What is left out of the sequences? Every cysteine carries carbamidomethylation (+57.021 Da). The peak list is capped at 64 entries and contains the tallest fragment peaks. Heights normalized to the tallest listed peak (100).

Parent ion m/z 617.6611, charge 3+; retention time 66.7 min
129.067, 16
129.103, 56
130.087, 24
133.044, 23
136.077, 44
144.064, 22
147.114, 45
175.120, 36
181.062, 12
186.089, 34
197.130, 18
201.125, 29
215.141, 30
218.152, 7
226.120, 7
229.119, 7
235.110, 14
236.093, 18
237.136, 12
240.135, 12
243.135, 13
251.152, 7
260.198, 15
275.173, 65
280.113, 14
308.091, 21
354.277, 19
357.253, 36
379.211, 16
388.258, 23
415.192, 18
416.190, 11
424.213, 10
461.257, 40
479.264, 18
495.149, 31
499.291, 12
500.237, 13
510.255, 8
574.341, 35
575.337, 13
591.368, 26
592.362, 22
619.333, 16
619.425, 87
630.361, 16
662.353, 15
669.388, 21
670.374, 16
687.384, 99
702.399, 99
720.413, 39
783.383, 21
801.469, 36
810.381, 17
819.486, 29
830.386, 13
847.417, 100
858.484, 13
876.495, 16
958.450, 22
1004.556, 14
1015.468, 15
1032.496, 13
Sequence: EIVHIQVGQCGNQIGAK, 99%
Modified residues: only the fixed ones
Monoisotopic mass: 1849.9469 Da
Mass error: +7.9 ppm
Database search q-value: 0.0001
From protein: Alpha tubulin, putative (IscW_ISCW018899, B7PNG4)
Location: 3-19
Measured neutral mass: 1849.961 Da
Order not fixed by the main ion series: E1-I2, V3-H4, I5-Q6, N12-Q13
Fragment annotation: 147.114 (y1) | 218.152 (y2) | 275.173 (y3) | 388.258 (y4) | 630.361 (y6) | 687.384 (y7) | 847.417 (y8) | 424.213 (y8^2) | 1032.496 (y10) | 243.135 (b2) | 479.264 (b4) | 240.135 (b4^2) | 720.413 (b6) | 819.486 (b7) | 876.495 (b8) | 1004.556 (b9) | 129.103 (y1-H2O) | 130.087 (y1-NH3) | 201.125 (y2-NH3) | 499.291 (y5-NH3) | 830.386 (y8-NH3) | 958.450 (y9-NH3) | 1015.468 (y10-NH3) | 461.257 (b4-H2O) | 574.341 (b5-H2O) | 702.399 (b6-H2O) | 801.469 (b7-H2O) | 858.484 (b8-H2O) | 215.141 (a2) | 129.067 (int. GA) | 186.089 (int. GQ) | 237.136 (int. VH) | 251.152 (int. HI) | 379.211 (int. HIQ) | 133.044 (C(cam) immonium)

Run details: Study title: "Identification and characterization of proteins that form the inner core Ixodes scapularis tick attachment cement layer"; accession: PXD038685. Organisms in this study: Ixodes scapularis and Oryctolagus cuniculus. Sample details: extract: urea protein extract, trypsin digest. Protease used: trypsin. These spectra were measured on Q Exactive HF.